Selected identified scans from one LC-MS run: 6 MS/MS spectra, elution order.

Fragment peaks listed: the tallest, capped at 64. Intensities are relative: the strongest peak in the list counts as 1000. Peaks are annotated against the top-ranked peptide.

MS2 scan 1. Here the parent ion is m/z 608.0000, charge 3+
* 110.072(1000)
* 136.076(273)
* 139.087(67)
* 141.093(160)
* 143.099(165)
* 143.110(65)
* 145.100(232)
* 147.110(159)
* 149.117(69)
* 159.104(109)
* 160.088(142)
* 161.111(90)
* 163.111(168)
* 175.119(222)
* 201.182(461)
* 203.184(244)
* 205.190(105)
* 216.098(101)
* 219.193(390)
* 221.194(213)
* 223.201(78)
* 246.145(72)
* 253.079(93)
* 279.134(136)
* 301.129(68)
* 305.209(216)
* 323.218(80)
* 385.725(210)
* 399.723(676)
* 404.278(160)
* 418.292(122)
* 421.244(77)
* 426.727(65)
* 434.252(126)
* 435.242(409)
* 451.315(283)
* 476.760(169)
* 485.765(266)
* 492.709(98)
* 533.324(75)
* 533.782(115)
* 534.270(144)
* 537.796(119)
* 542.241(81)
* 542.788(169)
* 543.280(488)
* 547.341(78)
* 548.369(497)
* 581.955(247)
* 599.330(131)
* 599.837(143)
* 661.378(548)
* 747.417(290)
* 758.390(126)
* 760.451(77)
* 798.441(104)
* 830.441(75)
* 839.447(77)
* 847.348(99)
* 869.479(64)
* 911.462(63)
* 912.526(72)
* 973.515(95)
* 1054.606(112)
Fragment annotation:
451.32	y1
548.37	y2
537.80	y6++
404.28	b1
533.32	b2
747.42	b4
973.52	b6
110.07	H immonium
136.08	Y immonium
Peptide: [iTRAQ8plex]-VEVDPEYHPK[iTRAQ8plex] as its M+1 isotope
Reliability: confident
Modified residues: an iTRAQ 8-plex tag on the N-terminus and an iTRAQ 8-plex tag on K10 | Bond coverage: 6 of 9 | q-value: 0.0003 | Residues whose order the peaks leave open: V3-D4, P5-E6, Y7-H8

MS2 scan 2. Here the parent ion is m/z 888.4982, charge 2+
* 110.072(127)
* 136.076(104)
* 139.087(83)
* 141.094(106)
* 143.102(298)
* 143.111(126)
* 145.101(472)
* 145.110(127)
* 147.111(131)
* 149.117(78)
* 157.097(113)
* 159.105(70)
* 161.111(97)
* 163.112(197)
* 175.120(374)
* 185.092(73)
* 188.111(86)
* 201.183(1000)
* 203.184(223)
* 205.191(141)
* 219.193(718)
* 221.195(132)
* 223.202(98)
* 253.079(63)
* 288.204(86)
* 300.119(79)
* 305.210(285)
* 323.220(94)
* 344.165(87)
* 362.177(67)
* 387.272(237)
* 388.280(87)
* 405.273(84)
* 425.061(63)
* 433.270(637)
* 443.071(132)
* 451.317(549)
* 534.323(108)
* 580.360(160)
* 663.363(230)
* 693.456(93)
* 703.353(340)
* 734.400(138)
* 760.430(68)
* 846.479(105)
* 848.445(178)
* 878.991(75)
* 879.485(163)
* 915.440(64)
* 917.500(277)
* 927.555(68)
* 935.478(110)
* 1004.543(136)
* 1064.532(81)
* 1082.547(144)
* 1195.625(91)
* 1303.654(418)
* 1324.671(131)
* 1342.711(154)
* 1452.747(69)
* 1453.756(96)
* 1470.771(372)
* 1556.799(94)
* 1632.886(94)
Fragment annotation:
451.32	y1
580.36	y2
693.46	y3
927.56	y5
1342.71	y9
433.27	b1
534.32	b2
663.36	b3
734.40	b4
848.45	b5
935.48	b6
1082.55	b7
1195.63	b8
1324.67	b9
1064.53	b7-H2O
405.27	a1
878.99	prec-H2O++
879.49	prec-NH3++
305.21	cleaved tag
Peptide: [iTRAQ8plex]-QTEANSFLEK[iTRAQ8plex] as its M+1 isotope
Reliability: confident
Modified residues: an iTRAQ 8-plex tag on the N-terminus and an iTRAQ 8-plex tag on K10 | Bond coverage: 9 of 9 | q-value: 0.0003 | Residues whose order the peaks leave open: none

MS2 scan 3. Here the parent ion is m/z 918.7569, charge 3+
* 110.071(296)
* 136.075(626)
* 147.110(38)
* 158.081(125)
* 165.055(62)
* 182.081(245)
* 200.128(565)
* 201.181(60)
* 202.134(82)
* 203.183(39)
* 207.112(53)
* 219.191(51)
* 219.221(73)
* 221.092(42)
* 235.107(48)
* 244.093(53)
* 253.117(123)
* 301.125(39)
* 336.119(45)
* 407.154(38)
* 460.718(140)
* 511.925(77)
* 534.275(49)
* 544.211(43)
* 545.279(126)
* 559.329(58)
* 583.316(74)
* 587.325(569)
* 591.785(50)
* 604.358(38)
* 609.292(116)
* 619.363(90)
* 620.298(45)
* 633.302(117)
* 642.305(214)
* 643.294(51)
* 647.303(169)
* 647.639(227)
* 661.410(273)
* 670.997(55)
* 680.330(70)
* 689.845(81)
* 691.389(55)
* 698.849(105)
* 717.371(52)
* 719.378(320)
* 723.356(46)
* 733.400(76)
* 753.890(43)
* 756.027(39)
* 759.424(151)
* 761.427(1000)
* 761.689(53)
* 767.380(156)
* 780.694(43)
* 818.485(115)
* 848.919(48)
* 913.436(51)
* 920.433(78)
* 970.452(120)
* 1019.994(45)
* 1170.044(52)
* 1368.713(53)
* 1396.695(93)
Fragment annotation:
182.08	y1
253.12	y2
534.28	b2
920.43	b5
460.72	b5++
591.79	b7++
642.31	b8++
1396.70	b9
698.85	b9++
767.38	b10++
848.92	b11++
913.44	b12++
970.45	b13++
1019.99	b14++
1170.04	b17++
235.11	y2-H2O
633.30	b8-H2O++
689.85	b9-H2O++
336.12	internal-DGY
407.15	internal-YEN
544.21	internal-HYEN
110.07	H immonium
136.08	Y immonium
Peptide: [iTRAQ8plex]-NDRDDYVTIHYENVQDGYAY
Reliability: confident
Modified residues: an iTRAQ 8-plex tag on the N-terminus | Bond coverage: 13 of 19 | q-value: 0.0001 | Residues whose order the peaks leave open: N1-D2, R3-D5, Y6-V7, Q15-G17

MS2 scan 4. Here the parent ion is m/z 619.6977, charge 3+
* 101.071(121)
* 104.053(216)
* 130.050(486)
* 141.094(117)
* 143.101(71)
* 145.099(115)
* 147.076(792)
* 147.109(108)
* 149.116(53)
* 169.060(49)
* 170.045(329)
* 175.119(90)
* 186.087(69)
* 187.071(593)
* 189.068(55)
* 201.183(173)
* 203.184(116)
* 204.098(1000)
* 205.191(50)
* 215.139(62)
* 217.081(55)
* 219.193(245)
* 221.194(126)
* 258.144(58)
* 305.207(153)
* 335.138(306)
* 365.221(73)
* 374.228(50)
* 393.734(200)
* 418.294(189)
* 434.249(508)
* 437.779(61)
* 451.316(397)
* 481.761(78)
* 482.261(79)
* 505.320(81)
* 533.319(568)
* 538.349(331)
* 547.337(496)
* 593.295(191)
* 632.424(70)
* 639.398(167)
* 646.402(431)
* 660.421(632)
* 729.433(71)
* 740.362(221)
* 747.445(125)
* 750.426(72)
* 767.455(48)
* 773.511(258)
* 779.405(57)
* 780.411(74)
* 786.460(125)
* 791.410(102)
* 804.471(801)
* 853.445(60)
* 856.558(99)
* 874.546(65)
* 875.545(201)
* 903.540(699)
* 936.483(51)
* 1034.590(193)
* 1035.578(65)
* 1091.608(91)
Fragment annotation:
451.32	y1
538.35	y2
639.40	y3
767.46	y4
418.29	b1
547.34	b2
660.42	b3
773.51	b4
874.55	b5
750.43	y4-NH3
632.42	a3
101.07	Q immonium
Peptide: [iTRAQ8plex]-LEIITTDQTSK[iTRAQ8plex]
Reliability: confident
Modified residues: an iTRAQ 8-plex tag on the N-terminus and an iTRAQ 8-plex tag on K11 | Bond coverage: 9 of 10 | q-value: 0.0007 | Residues whose order the peaks leave open: T6-D7

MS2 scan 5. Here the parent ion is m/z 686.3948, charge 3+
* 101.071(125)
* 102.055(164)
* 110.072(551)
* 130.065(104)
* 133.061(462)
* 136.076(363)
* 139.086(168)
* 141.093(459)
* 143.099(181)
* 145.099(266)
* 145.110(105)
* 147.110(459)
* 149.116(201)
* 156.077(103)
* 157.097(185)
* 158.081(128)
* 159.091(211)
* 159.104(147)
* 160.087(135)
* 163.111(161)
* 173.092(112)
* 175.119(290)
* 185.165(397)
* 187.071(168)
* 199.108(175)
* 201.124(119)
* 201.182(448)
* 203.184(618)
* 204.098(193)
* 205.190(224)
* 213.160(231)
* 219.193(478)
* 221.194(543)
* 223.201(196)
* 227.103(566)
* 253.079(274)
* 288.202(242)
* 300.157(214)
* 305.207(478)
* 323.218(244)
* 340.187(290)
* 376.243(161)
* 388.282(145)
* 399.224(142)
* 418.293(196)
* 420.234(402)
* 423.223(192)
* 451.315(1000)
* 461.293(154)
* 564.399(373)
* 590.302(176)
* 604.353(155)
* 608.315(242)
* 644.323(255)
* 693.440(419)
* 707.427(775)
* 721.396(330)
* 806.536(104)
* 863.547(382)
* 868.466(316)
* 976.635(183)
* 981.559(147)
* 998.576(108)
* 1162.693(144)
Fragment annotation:
133.06	y1
204.10	y2
644.32	y6
420.23	b1
608.32	b3
721.40	b4
868.47	b5
981.56	b6
707.43	b7++
187.07	y2-NH3
590.30	b3-H2O
102.06	E immonium
Peptide: [iTRAQ8plex]-DSTLFIK[iTRAQ8plex]PELTAN
Reliability: confident
Modified residues: an iTRAQ 8-plex tag on the N-terminus and an iTRAQ 8-plex tag on K7 | Bond coverage: 8 of 12 | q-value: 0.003 | Residues whose order the peaks leave open: S2-T3, P8-T11

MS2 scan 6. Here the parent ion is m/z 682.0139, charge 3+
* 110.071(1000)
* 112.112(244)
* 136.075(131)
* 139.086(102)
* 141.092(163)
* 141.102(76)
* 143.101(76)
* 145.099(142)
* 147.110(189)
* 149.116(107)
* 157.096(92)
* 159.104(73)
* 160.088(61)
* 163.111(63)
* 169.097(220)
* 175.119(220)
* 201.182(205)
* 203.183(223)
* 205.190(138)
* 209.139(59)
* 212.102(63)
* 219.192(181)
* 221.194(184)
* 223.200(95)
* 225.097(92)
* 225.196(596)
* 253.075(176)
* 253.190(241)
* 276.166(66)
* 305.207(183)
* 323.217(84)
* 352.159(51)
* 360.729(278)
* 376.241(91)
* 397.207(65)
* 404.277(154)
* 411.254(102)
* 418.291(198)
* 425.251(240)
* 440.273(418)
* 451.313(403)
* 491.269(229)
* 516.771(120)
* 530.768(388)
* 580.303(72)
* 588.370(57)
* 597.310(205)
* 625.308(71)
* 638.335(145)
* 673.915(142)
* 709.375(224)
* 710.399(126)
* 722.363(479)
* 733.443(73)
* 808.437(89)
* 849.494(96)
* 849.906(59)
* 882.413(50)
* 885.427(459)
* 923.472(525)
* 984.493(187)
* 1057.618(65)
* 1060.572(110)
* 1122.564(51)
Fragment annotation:
175.12	y1
276.17	y2
625.31	y5
722.36	y6
885.43	y7
984.49	y8
376.24	b1
491.27	b2
638.34	b3
709.38	b4
808.44	b5
923.47	b6
530.77	b7++
580.30	b8++
352.16	internal-VDH
110.07	H immonium
136.08	Y immonium
Peptide: [iTRAQ8plex]-ADFAVDHVYPAMFTR
Reliability: confident
Modified residues: an iTRAQ 8-plex tag on the N-terminus | Bond coverage: 12 of 14 | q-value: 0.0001 | Residues whose order the peaks leave open: A11-F13

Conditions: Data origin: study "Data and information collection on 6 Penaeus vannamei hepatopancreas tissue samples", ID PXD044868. The sample was obtained from Penaeus vannamei. Shrimp (Penaeus vannamei) were injected with dsRNA against interferon regulatory factor (PvIRF) or control EGFP dsRNA, then infected with white spot syndrome virus 12 h later. Hepatopancreas was collected 12 h after infection, pooled into three subgroups per group, and profiled by iTRAQ quantitative proteomics. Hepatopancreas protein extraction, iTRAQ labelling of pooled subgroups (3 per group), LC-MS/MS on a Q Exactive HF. The sample: material: hepatopancreas; treatment: white spot syndrome virus infection; time: 12 h post infection. Proteolysis was carried out with trypsin. Instrument: Q Exactive HF.